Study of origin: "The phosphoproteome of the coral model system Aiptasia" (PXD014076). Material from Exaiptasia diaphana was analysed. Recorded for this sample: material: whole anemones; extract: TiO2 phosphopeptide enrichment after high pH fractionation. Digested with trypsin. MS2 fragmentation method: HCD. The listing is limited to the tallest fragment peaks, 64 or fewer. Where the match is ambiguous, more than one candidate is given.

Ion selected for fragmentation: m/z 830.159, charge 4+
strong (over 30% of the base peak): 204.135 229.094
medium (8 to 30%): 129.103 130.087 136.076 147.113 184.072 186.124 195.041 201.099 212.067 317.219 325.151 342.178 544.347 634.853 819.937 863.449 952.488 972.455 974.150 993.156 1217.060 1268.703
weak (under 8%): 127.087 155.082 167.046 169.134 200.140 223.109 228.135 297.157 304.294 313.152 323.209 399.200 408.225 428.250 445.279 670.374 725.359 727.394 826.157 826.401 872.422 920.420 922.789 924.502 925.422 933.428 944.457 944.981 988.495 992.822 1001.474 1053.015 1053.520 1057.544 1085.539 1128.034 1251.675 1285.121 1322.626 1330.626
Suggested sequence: no peptide assigned